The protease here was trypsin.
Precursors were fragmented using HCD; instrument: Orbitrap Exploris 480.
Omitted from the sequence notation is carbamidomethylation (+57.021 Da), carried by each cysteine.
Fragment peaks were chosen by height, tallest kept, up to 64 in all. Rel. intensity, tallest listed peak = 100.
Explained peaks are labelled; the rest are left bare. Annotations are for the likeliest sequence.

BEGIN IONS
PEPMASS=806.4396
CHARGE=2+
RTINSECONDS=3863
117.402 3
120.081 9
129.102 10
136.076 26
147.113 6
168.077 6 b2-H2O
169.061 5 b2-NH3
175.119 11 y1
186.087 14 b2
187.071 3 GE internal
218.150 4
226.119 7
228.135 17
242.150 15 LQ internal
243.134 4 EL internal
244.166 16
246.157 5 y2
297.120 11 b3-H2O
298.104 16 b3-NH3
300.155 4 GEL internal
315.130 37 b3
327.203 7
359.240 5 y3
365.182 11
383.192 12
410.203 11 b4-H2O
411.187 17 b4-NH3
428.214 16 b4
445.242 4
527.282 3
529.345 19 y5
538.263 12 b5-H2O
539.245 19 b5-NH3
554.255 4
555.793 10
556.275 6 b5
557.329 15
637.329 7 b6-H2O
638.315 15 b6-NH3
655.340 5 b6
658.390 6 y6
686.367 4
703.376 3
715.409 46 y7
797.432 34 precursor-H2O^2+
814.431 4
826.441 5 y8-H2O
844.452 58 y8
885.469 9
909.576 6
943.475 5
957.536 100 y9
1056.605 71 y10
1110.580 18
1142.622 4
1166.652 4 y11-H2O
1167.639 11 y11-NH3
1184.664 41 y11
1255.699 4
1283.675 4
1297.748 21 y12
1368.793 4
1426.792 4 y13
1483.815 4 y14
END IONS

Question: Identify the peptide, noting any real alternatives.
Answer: QGELQVIEGEGLLAR - 0.99
Probable co-eluting peptide: INVVSTAEEMAYPQAQEPELAK [z=3] - 147.113 = y1 | 218.150 = y2 | 228.135 = b2 | 327.203 = b3 | 557.329 = y5 | 686.367 = y6 | 814.431 = b8 | 885.469 = y8 | 943.475 = b9 | 1110.580 = y10